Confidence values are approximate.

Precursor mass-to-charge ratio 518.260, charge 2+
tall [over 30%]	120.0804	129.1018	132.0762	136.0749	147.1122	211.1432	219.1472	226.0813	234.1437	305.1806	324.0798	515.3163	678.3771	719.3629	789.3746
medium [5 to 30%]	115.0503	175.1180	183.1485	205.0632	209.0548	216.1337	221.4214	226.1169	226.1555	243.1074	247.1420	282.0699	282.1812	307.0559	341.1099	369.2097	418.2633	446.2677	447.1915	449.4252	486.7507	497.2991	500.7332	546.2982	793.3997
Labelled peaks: y(1) +K = 147.1122, y(2) +S = 234.1437, y(3) +A = 305.1806, y(4) +L = 418.2633, y(5) +P = 515.3163, y(6) +Y = 678.3771, y(7) +D = 793.3997, b(2) +NQ = 243.1074, y(1)-H2O = 129.1018, y(2)-H2O = 216.1337, b(2)-NH3 = 226.0813, b(3)-NH3 = 341.1099, PL-CO internal = 183.1485, PL internal = 211.1432, PLA internal = 282.1812, PLAS internal = 369.2097, imm. Y = 136.0749
Putative peptide: NQDYPLASK (99%)
Bonds covered: 7 of 8; Precursor neutral mass: 1034.505 Da; Order not fixed by the main ion series: N1-Q2

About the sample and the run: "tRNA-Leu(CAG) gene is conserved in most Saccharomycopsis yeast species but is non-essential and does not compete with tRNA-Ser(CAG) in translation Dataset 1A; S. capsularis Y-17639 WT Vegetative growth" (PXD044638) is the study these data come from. In terms of species, the sample is from Saccharomycopsis capsularis. Recorded for this sample: strain: NRRL Y-17639; genotype: wild type; material: cells; medium: YPD agar; time: vegetative growth, 3 days. Digestion enzyme: trypsin. Recorded on Q Exactive. Fragments with a clear isotope pattern were recalculated as singly charged ions.